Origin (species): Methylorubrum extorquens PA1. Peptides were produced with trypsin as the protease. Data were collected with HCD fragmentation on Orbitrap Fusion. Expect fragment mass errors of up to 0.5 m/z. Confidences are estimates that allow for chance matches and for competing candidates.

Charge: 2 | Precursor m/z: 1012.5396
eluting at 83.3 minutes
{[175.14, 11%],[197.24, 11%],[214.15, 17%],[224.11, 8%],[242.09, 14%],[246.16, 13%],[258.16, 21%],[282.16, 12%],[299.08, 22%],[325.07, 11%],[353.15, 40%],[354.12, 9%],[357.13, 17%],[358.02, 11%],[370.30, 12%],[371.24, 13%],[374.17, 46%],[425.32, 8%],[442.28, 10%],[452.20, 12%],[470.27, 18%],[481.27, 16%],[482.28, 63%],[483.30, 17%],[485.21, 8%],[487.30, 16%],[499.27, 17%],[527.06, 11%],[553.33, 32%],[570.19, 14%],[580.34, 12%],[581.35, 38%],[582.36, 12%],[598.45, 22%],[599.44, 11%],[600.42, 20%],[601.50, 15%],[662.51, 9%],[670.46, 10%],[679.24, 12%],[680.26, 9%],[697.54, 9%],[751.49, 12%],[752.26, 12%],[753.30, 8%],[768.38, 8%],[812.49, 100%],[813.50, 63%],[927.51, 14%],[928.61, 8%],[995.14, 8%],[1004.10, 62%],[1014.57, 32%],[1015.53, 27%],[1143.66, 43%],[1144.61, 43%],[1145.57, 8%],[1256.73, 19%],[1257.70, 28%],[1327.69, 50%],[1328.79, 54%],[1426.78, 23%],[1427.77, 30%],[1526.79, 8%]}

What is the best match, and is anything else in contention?
QLGAEVVALESDPDLIGAAR
Estimated confidence: 99%

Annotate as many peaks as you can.
175.14 (y1); 214.15 (a2); 224.11 (b2-H2O); 242.09 (b2); 246.16 (y2); 282.16 (b3-NH3); 353.15 (b4-NH3); 354.12 (b4-NH3 iso1); 357.13 (y4-NH3); 370.30 (b4); 374.17 (y4); 470.27 (y5-NH3); 481.27 (b5-H2O); 482.28 (b5-NH3); 483.30 (b5-NH3 iso1); 487.30 (y5); 499.27 (b5); 580.34 (b6-H2O); 581.35 (b6-NH3); 598.45 (b6); 599.44 (b6 iso1); 600.42 (y6); 697.54 (b7); 751.49 (b8-NH3); 768.38 (b8); 812.49 (y8); 813.50 (y8 iso1); 927.51 (y9); 928.61 (y9 iso1); 1014.57 (y10); 1143.66 (y11); 1256.73 (y12); 1327.69 (y13); 1426.78 (y14)